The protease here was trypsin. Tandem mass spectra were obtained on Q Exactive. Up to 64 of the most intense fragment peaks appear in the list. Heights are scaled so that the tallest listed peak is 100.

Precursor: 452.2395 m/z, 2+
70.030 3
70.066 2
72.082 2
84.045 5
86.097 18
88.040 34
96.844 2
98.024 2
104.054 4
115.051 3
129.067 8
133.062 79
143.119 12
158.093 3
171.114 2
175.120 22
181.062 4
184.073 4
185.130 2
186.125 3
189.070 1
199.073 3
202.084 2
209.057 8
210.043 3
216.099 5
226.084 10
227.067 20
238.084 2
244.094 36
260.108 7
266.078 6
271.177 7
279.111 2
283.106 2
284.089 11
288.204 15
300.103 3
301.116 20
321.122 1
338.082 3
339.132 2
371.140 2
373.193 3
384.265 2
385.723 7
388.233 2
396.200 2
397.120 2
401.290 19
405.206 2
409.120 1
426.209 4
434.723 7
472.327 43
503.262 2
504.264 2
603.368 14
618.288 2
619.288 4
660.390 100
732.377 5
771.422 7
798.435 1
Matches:
- DQGMAILR [99%]
Theoretical neutral mass: 902.4644 Da
Backbone bonds with an ion: 6 of 7
Precursor neutral mass: 902.464 Da
Fragment ions: 660.390: y(6), 472.327: y(4), 244.094: b(2), 88.040: a(1), 175.120: y(1), 227.067: b(2)-NH3, 301.116: b(3), 401.290: y(3), 86.097: immonium L/I, 288.204: y(2), 603.368: y(5), 284.089: b(3)-NH3, 226.084: b(2)-H2O, 260.108: internal GMA, 771.422: y(7)-NH3, 271.177: y(2)-NH3, 216.099: a(2), 84.045: immonium Q-NH3, 104.054: immonium M, 373.193: internal GMAI, 158.093: y(1)-NH3, 283.106: b(3)-H2O, 384.265: y(3)-NH3, 185.130: internal AI, 189.070: internal GM